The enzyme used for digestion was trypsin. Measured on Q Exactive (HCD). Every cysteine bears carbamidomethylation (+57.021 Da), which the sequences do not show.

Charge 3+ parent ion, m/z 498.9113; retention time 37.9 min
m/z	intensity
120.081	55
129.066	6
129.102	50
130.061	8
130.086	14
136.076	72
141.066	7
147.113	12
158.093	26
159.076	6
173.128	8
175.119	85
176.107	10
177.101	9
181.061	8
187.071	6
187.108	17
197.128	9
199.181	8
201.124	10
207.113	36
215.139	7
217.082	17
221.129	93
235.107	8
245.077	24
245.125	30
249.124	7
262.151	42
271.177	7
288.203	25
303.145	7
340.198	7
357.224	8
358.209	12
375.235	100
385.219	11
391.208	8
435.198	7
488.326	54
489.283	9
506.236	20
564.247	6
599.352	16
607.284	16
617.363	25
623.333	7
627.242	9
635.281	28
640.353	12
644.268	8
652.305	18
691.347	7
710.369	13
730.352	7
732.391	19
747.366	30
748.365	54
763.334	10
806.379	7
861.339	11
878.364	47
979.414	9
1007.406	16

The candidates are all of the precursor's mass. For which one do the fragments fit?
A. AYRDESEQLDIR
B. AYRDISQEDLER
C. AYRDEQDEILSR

C, peptide AYRDEQDEILSR. b and y ions with a match: 7 for A, 4 for B and 12 for C.

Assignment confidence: near certain, 99%
Peaks accounted for: y3 = 375.235, y1 = 175.119, Imm-Y = 136.076, b7 = 878.364, y2 = 262.151, a2 = 207.113, y2-NH3 = 245.125, b5 = 635.281, y1-NH3 = 158.093, y5 = 617.363, internal-DE = 245.077, b4 = 506.236, y6 = 732.391, internal-DE-CO = 217.082, a5 = 607.284, b8 = 1007.406, y5-H2O = 599.352, y3-NH3 = 358.209, b7-NH3 = 861.339, b6 = 763.334, internal-LS = 201.124, a8 = 979.414, internal-LS-CO = 173.128, b3 = 391.208, y3-H2O = 357.224, b2 = 235.107, internal-YRD = 435.198